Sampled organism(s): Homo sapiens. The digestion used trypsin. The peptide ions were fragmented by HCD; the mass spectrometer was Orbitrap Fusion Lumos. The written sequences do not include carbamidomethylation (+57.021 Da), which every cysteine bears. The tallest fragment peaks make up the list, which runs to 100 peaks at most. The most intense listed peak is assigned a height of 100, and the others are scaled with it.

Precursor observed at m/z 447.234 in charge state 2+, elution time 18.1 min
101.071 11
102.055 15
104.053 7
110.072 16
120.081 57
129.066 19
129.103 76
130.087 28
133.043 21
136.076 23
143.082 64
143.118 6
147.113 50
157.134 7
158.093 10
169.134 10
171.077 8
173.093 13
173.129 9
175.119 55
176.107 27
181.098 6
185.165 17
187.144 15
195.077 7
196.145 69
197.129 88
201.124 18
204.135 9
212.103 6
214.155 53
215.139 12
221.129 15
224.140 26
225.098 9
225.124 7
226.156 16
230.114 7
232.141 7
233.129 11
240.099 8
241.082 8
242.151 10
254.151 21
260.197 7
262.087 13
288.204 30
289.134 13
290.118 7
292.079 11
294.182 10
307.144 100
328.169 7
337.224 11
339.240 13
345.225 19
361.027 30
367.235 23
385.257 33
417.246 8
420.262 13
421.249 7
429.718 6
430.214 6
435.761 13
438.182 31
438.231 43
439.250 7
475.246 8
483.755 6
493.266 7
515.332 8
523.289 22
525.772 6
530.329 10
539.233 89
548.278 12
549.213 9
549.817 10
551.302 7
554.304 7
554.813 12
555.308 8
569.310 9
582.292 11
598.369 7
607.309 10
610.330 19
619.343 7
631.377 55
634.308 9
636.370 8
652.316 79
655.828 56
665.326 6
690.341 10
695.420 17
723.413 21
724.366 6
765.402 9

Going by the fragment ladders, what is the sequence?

Charge 2+ and m/z 447.234 put the neutral mass of the precursor at 892.453 Da.

The y series is read from the C-terminus and starts from water plus a proton (19.018):
y1 147.113: +128.095 = K
y2 307.144: +160.031 = C(+57.02)
y3 438.182: +131.038 = M
y4 539.233: +101.051 = T
y5 652.316: +113.083 = L/I
y6 765.402: +113.086 = L/I
How far from the last y ion to MH+? 128.06 = Q

Peptide: QILTMCK | calculated mass: 892.451 Da. Note that the steps do not separate L from I.

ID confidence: very high, 99%
Fragment matches: 147.113 y(1); 307.144 y(2); 438.182 y(3); 539.233 y(4); 652.316 y(5); 765.402 y(6); 242.151 b(2); 129.103 y(1)-H2O; 130.087 y(1)-NH3; 289.134 y(2)-H2O; 290.118 y(2)-NH3; 634.308 y(5)-H2O; 224.140 b(2)-H2O; 225.124 b(2)-NH3; 337.224 b(3)-H2O; 569.310 b(5)-H2O; 101.071 a(1); 214.155 a(2); 438.231 precursor-H2O 2+; 104.053 immonium M; 133.043 immonium C(cam)